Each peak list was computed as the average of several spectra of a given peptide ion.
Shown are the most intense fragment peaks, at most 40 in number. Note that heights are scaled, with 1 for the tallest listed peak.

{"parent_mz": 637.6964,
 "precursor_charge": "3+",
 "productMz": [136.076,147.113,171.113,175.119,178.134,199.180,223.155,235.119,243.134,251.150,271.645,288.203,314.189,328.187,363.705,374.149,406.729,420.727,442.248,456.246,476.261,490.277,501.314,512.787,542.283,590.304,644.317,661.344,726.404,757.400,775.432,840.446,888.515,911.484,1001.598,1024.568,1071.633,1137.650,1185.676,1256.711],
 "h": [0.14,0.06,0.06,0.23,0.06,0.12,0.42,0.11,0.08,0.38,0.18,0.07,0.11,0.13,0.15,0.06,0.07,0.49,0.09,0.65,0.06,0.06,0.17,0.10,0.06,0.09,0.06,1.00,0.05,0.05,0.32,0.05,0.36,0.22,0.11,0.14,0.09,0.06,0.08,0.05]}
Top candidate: HIPHGLANALLIC[+57.0215]NVIR 99%
Source protein: Bifunctional aldehyde-alcohol dehydrogenase AdhE (adhE, P0A9Q7); Location: 734-750; Protein's organism: Escherichia coli; Stretches of unproven order: H1-I2, P3-H4, N14-V15
Interpreted peaks:
y5 661.344
b9^2+ 456.246
b8^2+ 420.727
a2 223.155
b2 251.150
y1 175.119
b9 911.484
b5^2+ 271.645
y4 501.314
b7^2+ 363.705
b10 1024.568
b6^2+ 328.187
internal-PH 235.119
b10^2+ 512.787
internal-PHGLAN 590.304
y9 1071.633
b4^2+ 243.134
y10 1185.676
y2 288.203
y5-17 644.317
b5 542.283
internal-C[+57.0215]NV 374.149
internal-GL 171.113
internal-PHGLA 476.261
b11 1137.650
b8 840.446
b7 726.404
y11 1256.711
y6-17 757.400

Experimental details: The biological source of the sample is Escherichia coli. How were the ions fragmented? By HCD.